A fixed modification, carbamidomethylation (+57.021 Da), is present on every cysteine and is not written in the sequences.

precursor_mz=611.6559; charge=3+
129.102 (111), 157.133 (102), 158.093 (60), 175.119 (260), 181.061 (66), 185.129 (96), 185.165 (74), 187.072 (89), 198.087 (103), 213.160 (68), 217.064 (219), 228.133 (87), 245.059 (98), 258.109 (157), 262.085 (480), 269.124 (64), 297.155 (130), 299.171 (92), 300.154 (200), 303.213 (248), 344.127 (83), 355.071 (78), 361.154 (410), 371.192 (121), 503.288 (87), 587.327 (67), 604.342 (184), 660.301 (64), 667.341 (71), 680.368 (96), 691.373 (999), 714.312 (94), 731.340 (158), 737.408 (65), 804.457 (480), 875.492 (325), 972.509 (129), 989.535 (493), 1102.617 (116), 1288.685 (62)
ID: M[Oxidation]NVLADALNAISTAEKR
How sure: 99%
Mods: oxidation on M1 | Share of listed intensity explained: 91% | Backbone bonds with an ion: 14 of 16 | From protein: 40S ribosomal protein S15a (DPMN_024297, A0A9D4LNM8) | Residues: 4-20 | Residues the ladder does not order: M1-N2, A14-E15
Peak identities: 157.133 is LA-CO internal, 158.093 is y1-NH3, 175.119 is y1, 185.129 is LA internal, 185.165 is VL-CO internal, 187.072 is AD internal, 198.087 is b2-CH4SO, 213.160 is VL internal, 228.133 is LN internal, 245.059 is b2-NH3, 258.109 is ADA internal, 262.085 is b2, 297.155 is b3-CH4SO, 299.171 is ALN internal, 300.154 is LAD internal, 303.213 is y2, 344.127 is b3-NH3, 361.154 is b3, 371.192 is LADA internal, 503.288 is y4, 587.327 is y11²⁺, 604.342 is y5, 660.301 is b6, 667.341 is b7-CH4SO, 680.368 is y13²⁺, 691.373 is y6, 714.312 is b7-NH3, 731.340 is b7, 804.457 is y7, 875.492 is y8, 972.509 is y9-NH3, 989.535 is y9, 1102.617 is y10, 1288.685 is y12

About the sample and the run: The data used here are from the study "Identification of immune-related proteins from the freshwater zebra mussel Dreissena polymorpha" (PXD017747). Species: Dreissena polymorpha. The proteins were cleaved with trypsin. The spectra were recorded on Q Exactive HF.